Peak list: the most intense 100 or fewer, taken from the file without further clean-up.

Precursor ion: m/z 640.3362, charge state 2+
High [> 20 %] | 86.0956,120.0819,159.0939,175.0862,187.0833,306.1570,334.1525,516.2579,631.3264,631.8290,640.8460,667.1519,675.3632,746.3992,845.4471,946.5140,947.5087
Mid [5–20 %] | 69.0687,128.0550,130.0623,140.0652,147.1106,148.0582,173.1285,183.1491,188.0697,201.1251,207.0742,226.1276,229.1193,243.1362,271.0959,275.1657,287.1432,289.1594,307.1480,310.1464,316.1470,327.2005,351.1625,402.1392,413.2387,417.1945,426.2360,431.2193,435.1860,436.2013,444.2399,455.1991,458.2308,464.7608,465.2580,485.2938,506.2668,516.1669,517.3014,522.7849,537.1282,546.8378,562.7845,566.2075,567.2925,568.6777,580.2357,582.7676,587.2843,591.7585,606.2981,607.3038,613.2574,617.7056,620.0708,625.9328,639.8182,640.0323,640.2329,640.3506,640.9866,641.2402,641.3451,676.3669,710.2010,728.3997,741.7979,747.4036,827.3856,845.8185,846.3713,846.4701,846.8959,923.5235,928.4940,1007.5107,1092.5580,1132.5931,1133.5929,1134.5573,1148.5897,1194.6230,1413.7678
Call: FWTVAGTELQK
Confidence in the match: near certain
Mods: none; Monoisotopic mass: 1278.6608 Da; Bonds covered: 5 of 10; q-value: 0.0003
Fragment annotation:
y1	147.1106
y6	675.3632
y7	746.3992
y9	946.5140
y10	1132.5931
b2	334.1525
y9-H2O²⁺	464.7608
b4-H2O	516.2579
a2	306.1570
precursor-H2O²⁺	631.3264
imm(L/I)	86.0956
imm(F)	120.0819
y9-H2O²⁺ isotope	465.2580
precursor-H2O²⁺ isotope	631.8290
y6 isotope	676.3669
y7 isotope	747.4036
y10 isotope	1133.5929

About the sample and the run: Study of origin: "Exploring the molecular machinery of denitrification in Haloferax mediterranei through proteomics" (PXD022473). Organism: Haloferax mediterranei ATCC 33500. Proteins were digested with trypsin. Ions fragmented via CID.